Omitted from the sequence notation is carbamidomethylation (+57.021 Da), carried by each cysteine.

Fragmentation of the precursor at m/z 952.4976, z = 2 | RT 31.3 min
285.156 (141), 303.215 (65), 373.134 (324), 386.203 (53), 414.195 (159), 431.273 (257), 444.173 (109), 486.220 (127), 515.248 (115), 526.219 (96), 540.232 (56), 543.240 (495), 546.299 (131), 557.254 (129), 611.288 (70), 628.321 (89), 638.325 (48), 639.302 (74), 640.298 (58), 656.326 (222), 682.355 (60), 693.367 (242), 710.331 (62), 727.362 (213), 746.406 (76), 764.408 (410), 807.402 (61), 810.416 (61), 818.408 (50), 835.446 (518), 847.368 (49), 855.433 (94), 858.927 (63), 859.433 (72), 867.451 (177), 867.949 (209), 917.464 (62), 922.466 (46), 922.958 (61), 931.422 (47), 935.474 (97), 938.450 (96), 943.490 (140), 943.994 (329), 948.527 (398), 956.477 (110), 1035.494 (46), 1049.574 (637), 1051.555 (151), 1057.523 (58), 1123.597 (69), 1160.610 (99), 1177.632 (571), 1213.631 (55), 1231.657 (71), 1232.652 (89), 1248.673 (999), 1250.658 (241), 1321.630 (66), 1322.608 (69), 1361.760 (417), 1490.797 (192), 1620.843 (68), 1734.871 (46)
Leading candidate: AVNEEIAQTLAAFDQKR
Est. probability: 0.99
PTMs: none; Calculated monoisotopic mass: 1902.9799 Da; Precursor mass error: +0.4 ppm; Intensity explained: 82%; Backbone bonds with an ion: 14 of 16; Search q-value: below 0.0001; Protein match: adenosine deaminase (add, Q1DC52); Position in protein: 332-348; Species: Myxococcus xanthus; Observed mass: 1902.981 Da; Order taken from the database: A1-V2, K16-R17
Interpreted peaks: [(285.156, "b3"), (303.215, "y2"), (373.134, "int. NEE"), (386.203, "a4"), (414.195, "b4"), (431.273, "y3"), (486.220, "int. NEEI"), (515.248, "a5"), (526.219, "b5-NH3"), (543.240, "b5"), (546.299, "y4"), (639.302, "b6-NH3"), (656.326, "b6"), (693.367, "y5"), (710.331, "b7-NH3"), (727.362, "b7"), (764.408, "y6"), (810.416, "y14++"), (818.408, "y7-NH3"), (835.446, "y7"), (858.927, "y15-NH3++"), (859.433, "y15-NH3++ isotope"), (867.451, "y15++"), (867.949, "y15++ isotope"), (938.450, "b9-H2O"), (943.490, "parent-H2O++"), (943.994, "parent-NH3++"), (948.527, "y8"), (956.477, "b9"), (1049.574, "y9"), (1051.555, "b10-H2O"), (1160.610, "y10-NH3"), (1177.632, "y10"), (1231.657, "y11-NH3"), (1232.652, "y11-NH3 isotope"), (1248.673, "y11"), (1361.760, "y12"), (1490.797, "y13")]

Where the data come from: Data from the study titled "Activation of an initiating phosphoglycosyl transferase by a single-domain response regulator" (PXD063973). Sample source (organism): Myxococcus xanthus DK 1622. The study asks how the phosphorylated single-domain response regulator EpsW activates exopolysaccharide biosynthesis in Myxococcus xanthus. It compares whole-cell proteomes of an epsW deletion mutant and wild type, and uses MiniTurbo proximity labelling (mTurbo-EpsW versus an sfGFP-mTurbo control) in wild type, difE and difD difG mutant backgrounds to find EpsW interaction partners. Conditions of this sample: strain: DK1622 background; material: cells. The digesting enzyme was trypsin. MS/MS on Orbitrap Exploris 480, fragmentation by HCD.